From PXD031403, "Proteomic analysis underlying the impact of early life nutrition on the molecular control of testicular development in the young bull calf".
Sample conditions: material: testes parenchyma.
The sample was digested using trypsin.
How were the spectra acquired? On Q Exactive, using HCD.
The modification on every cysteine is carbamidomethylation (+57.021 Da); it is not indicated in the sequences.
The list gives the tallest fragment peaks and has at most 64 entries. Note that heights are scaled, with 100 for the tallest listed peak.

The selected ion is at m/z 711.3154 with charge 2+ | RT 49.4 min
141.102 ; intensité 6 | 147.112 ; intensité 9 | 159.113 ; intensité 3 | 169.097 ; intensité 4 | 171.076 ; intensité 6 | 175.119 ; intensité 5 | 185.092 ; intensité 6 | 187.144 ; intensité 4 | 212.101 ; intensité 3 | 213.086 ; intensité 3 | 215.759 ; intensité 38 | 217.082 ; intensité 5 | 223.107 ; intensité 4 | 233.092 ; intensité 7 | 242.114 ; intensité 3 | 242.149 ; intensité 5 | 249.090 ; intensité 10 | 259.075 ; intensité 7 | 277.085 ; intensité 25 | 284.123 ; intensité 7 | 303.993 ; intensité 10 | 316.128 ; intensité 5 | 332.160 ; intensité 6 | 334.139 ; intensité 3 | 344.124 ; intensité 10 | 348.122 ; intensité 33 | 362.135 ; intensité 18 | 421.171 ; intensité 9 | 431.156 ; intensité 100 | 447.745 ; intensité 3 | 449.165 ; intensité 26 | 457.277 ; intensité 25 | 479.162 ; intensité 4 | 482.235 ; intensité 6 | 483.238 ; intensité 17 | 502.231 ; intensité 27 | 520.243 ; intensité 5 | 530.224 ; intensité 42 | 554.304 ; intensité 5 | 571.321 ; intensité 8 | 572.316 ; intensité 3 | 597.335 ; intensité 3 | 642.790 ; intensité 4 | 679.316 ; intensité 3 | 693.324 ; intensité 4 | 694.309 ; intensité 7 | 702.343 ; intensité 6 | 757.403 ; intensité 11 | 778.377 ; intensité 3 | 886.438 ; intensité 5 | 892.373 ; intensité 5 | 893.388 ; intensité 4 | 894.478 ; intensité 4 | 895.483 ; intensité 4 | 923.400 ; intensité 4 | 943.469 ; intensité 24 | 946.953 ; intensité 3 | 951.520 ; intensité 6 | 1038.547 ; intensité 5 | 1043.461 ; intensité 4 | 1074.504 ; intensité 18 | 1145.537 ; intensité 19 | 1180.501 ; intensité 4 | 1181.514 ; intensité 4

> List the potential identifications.
M[+15.9949]EAMGEWNPNVK 0.99

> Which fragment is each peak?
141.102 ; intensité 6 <unknown> | 147.112 ; intensité 9 <y1> | 159.113 ; intensité 3 <unknown> | 169.097 ; intensité 4 <unknown> | 171.076 ; intensité 6 <unknown> | 175.119 ; intensité 5 <unknown> | 185.092 ; intensité 6 <unknown> | 187.144 ; intensité 4 <unknown> | 212.101 ; intensité 3 <unknown> | 213.086 ; intensité 3 <b2-64> | 215.759 ; intensité 38 <unknown> | 217.082 ; intensité 5 <unknown> | 223.107 ; intensité 4 <unknown> | 233.092 ; intensité 7 <unknown> | 242.114 ; intensité 3 <unknown> | 242.149 ; intensité 5 <unknown> | 249.090 ; intensité 10 <a2> | 259.075 ; intensité 7 <b2-18> | 277.085 ; intensité 25 <b2> | 284.123 ; intensité 7 <b3-64> | 303.993 ; intensité 10 <unknown> | 316.128 ; intensité 5 <unknown> | 332.160 ; intensité 6 <unknown> | 334.139 ; intensité 3 <unknown> | 344.124 ; intensité 10 <unknown> | 348.122 ; intensité 33 <b3> | 362.135 ; intensité 18 <unknown> | 421.171 ; intensité 9 <unknown> | 431.156 ; intensité 100 <unknown> | 447.745 ; intensité 3 <unknown> | 449.165 ; intensité 26 <unknown> | 457.277 ; intensité 25 <y4> | 479.162 ; intensité 4 <b4> | 482.235 ; intensité 6 <unknown> | 483.238 ; intensité 17 <unknown> | 502.231 ; intensité 27 <unknown> | 520.243 ; intensité 5 <unknown> | 530.224 ; intensité 42 <unknown> | 554.304 ; intensité 5 <unknown> | 571.321 ; intensité 8 <y5> | 572.316 ; intensité 3 <unknown> | 597.335 ; intensité 3 <unknown> | 642.790 ; intensité 4 <unknown> | 679.316 ; intensité 3 <precursor-64^2+> | 693.324 ; intensité 4 <unknown> | 694.309 ; intensité 7 <unknown> | 702.343 ; intensité 6 <unknown> | 757.403 ; intensité 11 <y6> | 778.377 ; intensité 3 <unknown> | 886.438 ; intensité 5 <y7> | 892.373 ; intensité 5 <unknown> | 893.388 ; intensité 4 <unknown> | 894.478 ; intensité 4 <unknown> | 895.483 ; intensité 4 <unknown> | 923.400 ; intensité 4 <unknown> | 943.469 ; intensité 24 <y8> | 946.953 ; intensité 3 <unknown> | 951.520 ; intensité 6 <unknown> | 1038.547 ; intensité 5 <unknown> | 1043.461 ; intensité 4 <unknown> | 1074.504 ; intensité 18 <y9> | 1145.537 ; intensité 19 <y10> | 1180.501 ; intensité 4 <unknown> | 1181.514 ; intensité 4 <unknown>

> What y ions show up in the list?
y1, y4, y5, y6, y7, y8, y9 and y10.

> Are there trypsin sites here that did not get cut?
Missed sites: 0.

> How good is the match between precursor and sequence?
Calculated m/z: 711.3130; error: +3.3 ppm.